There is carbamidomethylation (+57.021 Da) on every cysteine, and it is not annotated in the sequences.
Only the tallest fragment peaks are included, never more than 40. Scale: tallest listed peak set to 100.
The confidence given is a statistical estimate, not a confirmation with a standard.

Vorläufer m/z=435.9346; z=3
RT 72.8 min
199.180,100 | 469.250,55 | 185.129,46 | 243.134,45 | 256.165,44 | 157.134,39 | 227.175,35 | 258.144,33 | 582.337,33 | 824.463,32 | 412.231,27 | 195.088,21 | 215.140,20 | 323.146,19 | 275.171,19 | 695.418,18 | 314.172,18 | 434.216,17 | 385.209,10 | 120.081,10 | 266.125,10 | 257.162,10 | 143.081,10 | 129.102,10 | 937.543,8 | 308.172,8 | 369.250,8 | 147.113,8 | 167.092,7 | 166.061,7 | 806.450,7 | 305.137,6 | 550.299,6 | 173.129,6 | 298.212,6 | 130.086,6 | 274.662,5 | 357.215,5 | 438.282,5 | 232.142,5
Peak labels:
| m/z | ion |
|---|---|
| 147.11 | y1 +K |
| 275.17 | y2 +Q |
| 412.23 | y3 +H |
| 469.25 | y4 +G |
| 582.34 | y5 +L |
| 695.42 | y6 +L |
| 824.46 | y7 +E |
| 937.54 | y8 +L |
| 227.18 | b2 +LL |
| 298.21 | b3 +A |
| 369.25 | b4 +A |
| 129.10 | y1-18 |
| 130.09 | y1-17 |
| 257.16 | y2-18 |
| 258.14 | y2-17 |
| 806.45 | y7-18 |
| 199.18 | a2 |
| 143.08 | int. AA |
| 157.13 | int. LA-28 |
| 167.09 | int. GH-28 |
| 185.13 | int. LA |
| 195.09 | int. GH |
| 215.14 | int. LE-28 |
| 243.13 | int. LE |
| 256.17 | int. LAA |
| 266.13 | int. HQ |
| 308.17 | int. LGH |
| 314.17 | int. ALE |
| 323.15 | int. GHQ |
| 385.21 | int. AALE |
Sequence: LLAALELLGHQK
Estimated confidence: very high
Other candidates: none
Modifications: none
Formula: C60H104N16O16
Precursor mass error: +0.3 ppm
Intensity explained: 91%
Cleavages seen: 10 of 11
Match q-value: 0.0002
Protein match: Histidine--tRNA ligase (hisS, P60920)
Order taken from the database: none

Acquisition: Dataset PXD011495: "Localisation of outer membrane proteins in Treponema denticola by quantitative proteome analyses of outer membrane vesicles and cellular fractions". The biological material was derived from Treponema denticola ATCC 35405. The sample: strain: ATCC 35405. The digestion used trypsin. Instrument for these spectra: Q Exactive.